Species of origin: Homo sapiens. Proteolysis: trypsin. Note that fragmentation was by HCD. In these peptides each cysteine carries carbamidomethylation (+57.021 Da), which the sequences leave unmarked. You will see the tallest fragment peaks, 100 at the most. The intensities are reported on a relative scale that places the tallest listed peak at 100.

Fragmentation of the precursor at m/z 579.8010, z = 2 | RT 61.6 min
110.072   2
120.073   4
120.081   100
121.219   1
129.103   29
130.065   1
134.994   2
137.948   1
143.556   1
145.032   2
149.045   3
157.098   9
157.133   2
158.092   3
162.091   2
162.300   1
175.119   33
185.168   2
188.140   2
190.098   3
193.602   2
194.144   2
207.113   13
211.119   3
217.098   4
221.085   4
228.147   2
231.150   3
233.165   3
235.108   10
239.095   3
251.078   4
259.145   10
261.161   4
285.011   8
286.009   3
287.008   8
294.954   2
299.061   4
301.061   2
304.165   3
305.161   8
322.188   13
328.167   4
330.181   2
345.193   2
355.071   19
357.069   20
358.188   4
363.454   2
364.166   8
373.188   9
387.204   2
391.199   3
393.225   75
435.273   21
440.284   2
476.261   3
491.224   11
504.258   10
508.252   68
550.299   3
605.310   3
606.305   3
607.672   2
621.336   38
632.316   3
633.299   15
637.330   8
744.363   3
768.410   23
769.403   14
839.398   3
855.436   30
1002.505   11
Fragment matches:
y1+ +R: 175.119
y2+ +F: 322.188
y3+ +A: 393.225
y4+ +D: 508.252
y5+ +L: 621.336
y6+ +F: 768.410
y7+ +S: 855.436
y8+ +F: 1002.505
b2+ +GV: 157.098
b3+ +F: 304.165
b4+ +S: 391.199
y1-NH3+: 158.092
y2-NH3+: 305.161
y4-NH3+: 491.224
b4-H2O+: 373.188
a2+: 129.103
internal FS-CO: 207.113
internal FS-H2O: 217.098
internal FL-CO: 233.165
internal FS: 235.108
internal FL: 261.161
Imm-F: 120.081
Putative peptide: GVFSFLDAFR (confidence 99%)
PTMs: none
Chemical formula: C56H79N13O14
Calculated monoisotopic mass: 1157.5869 Da
Bonds covered: 8 of 9
From protein: Amyloid-beta A4 precursor protein-binding family B member 3 (APBB3, O95704)
Residues: 468-477
Taxon: Homo sapiens
Neutral mass: 1157.587 Da